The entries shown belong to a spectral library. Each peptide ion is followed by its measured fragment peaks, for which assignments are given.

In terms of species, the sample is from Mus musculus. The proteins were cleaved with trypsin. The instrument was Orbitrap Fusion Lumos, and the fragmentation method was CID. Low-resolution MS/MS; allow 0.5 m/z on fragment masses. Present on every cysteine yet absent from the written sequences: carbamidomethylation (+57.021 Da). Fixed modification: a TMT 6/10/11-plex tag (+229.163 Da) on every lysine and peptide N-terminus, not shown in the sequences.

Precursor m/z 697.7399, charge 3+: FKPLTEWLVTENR
230.0 98
271.9 61
279.2 123
289.1 196 y2
353.8 151
367.9 216 b2++
376.2 151
377.2 68
394.1 50
458.8 90
473.1 259 b4++
489.5 59
490.5 54
491.2 66
519.1 104 y4
523.6 207 b5++ or y8++
541.6 54
551.2 189
558.5 82
559.5 51
567.0 59
571.4 57
572.1 80
574.1 113
578.7 140
580.8 207
585.2 76
587.7 339 b6++
588.5 377
590.6 64
598.2 94
605.0 72
607.5 166
613.9 155
615.8 52
618.3 239 y5
619.4 109 y5 isotope
623.3 84
625.2 74
627.4 83
635.4 51
641.8 71
645.1 52
659.2 76
663.5 53
666.5 217
667.5 110
670.3 149
671.0 84
671.7 56
673.5 92
676.1 154
677.5 129
681.0 986 b7++
683.3 256
686.0 325
687.0 91
689.1 481
692.1 245
716.1 53
723.0 53
724.0 62
731.3 134 y6
732.5 143
737.9 781 b8++
752.1 87
772.4 62
773.3 51
787.2 634 b9++
807.7 59
815.8 54
828.9 277
830.0 62
837.7 175 b10++
848.4 51
849.9 366
858.5 269 y12++
865.3 70
866.4 100
886.2 69
888.5 126
892.9 106
893.6 188
901.5 85
902.2 81 b11++
902.8 117
907.4 999
917.2 124
918.3 150
927.6 51 b4-NH3
931.8 155
958.6 72
959.7 149
967.7 703
969.0 665
1046.5 52 y8
1047.4 59
1147.4 68 y9
1357.3 51
1358.5 75
Confidence in the match: near certain

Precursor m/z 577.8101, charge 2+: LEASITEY
182.0 44 y1
213.1 12
231.0 34
247.1 16
267.0 17
293.0 42 y2-H2O
299.9 13
311.0 26 y2
372.1 25
376.2 18
393.9 10
412.1 81 y3
413.7 242
422.7 73
451.6 13
460.0 26
473.3 18
477.6 17
478.3 999
487.2 156
487.9 16
506.7 18
509.3 20
518.1 22
525.0 14
529.4 43
542.4 34
543.3 17
544.9 15
546.2 14
547.3 14
551.0 53
553.1 17
555.1 13
557.1 28
560.2 20
561.4 15
562.4 21
563.8 10
565.5 22
566.7 12
568.8 206 parent-H2O++
569.9 14
570.6 13
585.7 12
601.8 11
612.3 11
620.6 11
629.3 28
630.3 14
653.4 11
671.9 67
683.3 14
687.8 15
689.6 19
725.1 11
726.2 38
743.3 185 b5
744.4 28 b5 isotope
762.8 11
793.6 66
826.4 24 b6-H2O
831.4 16
844.5 126 b6
845.6 14 b6 isotope
855.3 12
973.6 216 b7
Confidence in the match: near certain